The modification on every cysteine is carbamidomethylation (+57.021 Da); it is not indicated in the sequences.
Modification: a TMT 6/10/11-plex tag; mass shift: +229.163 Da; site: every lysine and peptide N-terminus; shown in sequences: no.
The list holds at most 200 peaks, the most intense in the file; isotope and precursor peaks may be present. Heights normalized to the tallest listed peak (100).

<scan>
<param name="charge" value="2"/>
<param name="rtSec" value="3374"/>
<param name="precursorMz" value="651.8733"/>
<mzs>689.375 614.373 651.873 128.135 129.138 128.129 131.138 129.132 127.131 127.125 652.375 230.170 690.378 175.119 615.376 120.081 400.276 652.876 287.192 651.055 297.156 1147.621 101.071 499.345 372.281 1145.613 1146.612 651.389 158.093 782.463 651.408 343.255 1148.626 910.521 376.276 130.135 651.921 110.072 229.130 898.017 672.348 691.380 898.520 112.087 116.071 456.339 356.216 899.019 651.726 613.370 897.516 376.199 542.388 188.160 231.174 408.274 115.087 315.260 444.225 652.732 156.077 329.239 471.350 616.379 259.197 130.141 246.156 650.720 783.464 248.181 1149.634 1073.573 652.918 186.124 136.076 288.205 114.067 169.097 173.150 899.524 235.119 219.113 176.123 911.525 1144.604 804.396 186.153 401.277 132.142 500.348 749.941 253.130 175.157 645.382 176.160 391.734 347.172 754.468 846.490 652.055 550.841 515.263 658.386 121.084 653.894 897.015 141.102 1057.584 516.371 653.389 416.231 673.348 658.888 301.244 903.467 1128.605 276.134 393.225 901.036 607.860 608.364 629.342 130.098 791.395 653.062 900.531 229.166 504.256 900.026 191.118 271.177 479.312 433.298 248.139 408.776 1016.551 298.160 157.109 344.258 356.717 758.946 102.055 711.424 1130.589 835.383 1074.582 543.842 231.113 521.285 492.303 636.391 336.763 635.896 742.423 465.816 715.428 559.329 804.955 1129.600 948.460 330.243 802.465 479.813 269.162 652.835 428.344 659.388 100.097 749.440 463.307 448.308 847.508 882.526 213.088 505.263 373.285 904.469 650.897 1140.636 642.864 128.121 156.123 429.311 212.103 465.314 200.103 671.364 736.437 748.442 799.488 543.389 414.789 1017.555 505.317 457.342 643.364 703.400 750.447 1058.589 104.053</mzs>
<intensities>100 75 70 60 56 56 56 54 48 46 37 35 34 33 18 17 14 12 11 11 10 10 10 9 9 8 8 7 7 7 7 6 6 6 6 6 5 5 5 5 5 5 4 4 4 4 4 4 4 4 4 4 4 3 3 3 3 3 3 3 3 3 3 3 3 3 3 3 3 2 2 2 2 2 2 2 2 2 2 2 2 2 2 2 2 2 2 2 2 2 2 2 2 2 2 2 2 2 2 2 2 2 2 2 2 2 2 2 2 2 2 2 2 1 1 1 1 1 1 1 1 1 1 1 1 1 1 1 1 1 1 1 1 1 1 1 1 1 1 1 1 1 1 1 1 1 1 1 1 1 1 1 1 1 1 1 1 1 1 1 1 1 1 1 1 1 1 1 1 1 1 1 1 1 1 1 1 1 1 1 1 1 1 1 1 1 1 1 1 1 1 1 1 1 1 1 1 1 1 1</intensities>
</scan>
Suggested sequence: GLVDPAQFAR (99%)
Modifications: only the fixed ones; Mass error: +2.0 ppm; Share of listed intensity explained: 78%; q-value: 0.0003; Protein: Talin 1 (TLN1, I3K0F0); Taxon: Oreochromis niloticus; Precursor neutral mass: 1301.732 Da; Stretches of unproven order: none
Identified fragments:
175.12  y1 +R
246.16  y2 +A
393.23  y3 +F
521.29  y4 +Q
689.38  y6 +PA
804.40  y7 +D
903.47  y8 +V
1016.55  y9 +L
287.19  b1 +G
400.28  b2 +L
499.35  b3 +V
614.37  b4 +D
711.42  b5 +P
782.46  b6 +A
910.52  b7 +Q
1057.58  b8 +F
157.11  y1-H2O
158.09  y1-NH3
229.13  y2-NH3
376.20  y3-NH3
504.26  y4-NH3
672.35  y6-NH3
259.20  a1
372.28  a2
471.35  a3
754.47  a6
882.53  a7
642.86  precursor-H2O++
651.87  precursor++
141.10  internal-PA-CO
169.10  internal-PA
191.12  internal-FA-CO
200.10  internal-AQ
213.09  internal-DP
219.11  internal-FA
248.14  internal-QF-CO
276.13  internal-QF
297.16  internal-PAQ
347.17  internal-AQF
444.23  internal-PAQF
515.26  internal-PAQFA
101.07  immonium Q
112.09  immonium R-NH3
120.08  immonium F
230.17  whole tag
127.13  reporter ion
127.13  reporter ion
128.13  reporter ion
128.14  reporter ion
129.13  reporter ion
129.14  reporter ion
130.14  reporter ion
130.14  reporter ion
131.14  reporter ion
121.08  immonium F M+1
132.14  reporter ion M+1
176.12  y1 M+1
231.17  whole tag M+1
298.16  internal-PAQ M+1
373.29  a2 M+1
401.28  b2 M+1
500.35  b3 M+1
615.38  b4 M+1
616.38  b4 M+2
643.36  precursor-H2O++ M+1
652.38  precursor++ M+1
652.88  precursor++ M+2
673.35  y6-NH3 M+1
690.38  y6 M+1
691.38  y6 M+2
783.46  b6 M+1
904.47  y8 M+1
911.53  b7 M+1
1017.56  y9 M+1
1058.59  b8 M+1

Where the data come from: Taxonomy: Oreochromis niloticus niloticus. Sample conditions: fraction: 5. The digesting enzyme was trypsin. MS2 spectra: HCD, acquired on Q Exactive.